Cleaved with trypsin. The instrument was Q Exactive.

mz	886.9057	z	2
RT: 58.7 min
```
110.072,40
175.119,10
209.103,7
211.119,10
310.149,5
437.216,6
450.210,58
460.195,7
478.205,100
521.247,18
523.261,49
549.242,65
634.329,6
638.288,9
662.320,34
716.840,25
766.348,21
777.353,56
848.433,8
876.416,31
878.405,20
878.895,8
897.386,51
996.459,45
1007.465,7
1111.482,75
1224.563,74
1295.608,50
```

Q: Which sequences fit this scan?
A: (-17.03)-QQTHALDVMQDSFNR
Match probability: 99%

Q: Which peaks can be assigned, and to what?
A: immonium H (110.07); y1 (175.12); internal-HA (209.10); internal-THA (310.15); internal-HALD (437.22); a4 (450.21); b4-H2O (460.20); b4 (478.21); a5 (521.25); y4 (523.26); b5 (549.24); a6 (634.33); y5 (638.29); b6 (662.32); y12++ (716.84); y6 (766.35); b7 (777.35); b8 (876.42); y7 (897.39); y8 (996.46); b9 (1007.47); y9 (1111.48); y10 (1224.56); y11 (1295.61)

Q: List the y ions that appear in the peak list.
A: y1, y4, y5, y6, y7, y8, y9, y10, y11 and y12.